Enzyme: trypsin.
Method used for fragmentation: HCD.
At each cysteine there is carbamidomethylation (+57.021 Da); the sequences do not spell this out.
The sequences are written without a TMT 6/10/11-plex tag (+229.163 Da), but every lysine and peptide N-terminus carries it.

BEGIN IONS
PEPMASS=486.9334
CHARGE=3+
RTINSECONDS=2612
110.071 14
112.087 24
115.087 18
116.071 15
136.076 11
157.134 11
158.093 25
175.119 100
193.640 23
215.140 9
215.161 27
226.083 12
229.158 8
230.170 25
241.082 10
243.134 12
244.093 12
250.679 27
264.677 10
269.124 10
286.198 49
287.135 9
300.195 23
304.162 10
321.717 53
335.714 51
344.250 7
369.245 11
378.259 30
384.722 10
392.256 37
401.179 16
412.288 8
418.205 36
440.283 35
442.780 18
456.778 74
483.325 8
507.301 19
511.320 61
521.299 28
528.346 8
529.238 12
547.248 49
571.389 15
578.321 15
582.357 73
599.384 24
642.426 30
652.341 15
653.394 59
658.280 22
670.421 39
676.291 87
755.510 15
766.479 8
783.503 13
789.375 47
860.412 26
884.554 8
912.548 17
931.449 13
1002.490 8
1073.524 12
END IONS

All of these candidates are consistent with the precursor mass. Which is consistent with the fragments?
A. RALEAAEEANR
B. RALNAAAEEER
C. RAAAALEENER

The answer is C, RAAAALEENER. Matched b and y ion counts: 5 for A, 7 for B and 24 for C.

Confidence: 99%
Peak identities: 112.087 [imm. R-NH3], 158.093 [y1-NH3], 175.119 [y1], 193.640 [b1²⁺], 215.140 [internal LE-CO], 226.083 [internal EN-H2O], 229.158 [b2²⁺], 230.170 [whole tag], 243.134 [internal LE], 244.093 [internal EN], 264.677 [b3²⁺], 287.135 [y2-NH3], 300.195 [b4²⁺], 304.162 [y2], 335.714 [b5²⁺], 392.256 [b6²⁺], 401.179 [y3-NH3], 418.205 [y3], 440.283 [b2-NH3], 456.778 [b7²⁺], 511.320 [b3-NH3], 521.299 [b8²⁺], 528.346 [b3], 529.238 [y4-H2O], 547.248 [y4], 571.389 [a4], 578.321 [b9²⁺], 582.357 [b4-NH3], 599.384 [b4], 642.426 [a5], 653.394 [b5-NH3], 658.280 [y5-H2O], 670.421 [b5], 676.291 [y5], 755.510 [a6], 766.479 [b6-NH3], 783.503 [b6], 789.375 [y6], 860.412 [y7], 884.554 [a7], 912.548 [b7], 931.449 [y8], 1002.490 [y9], 1073.524 [y10]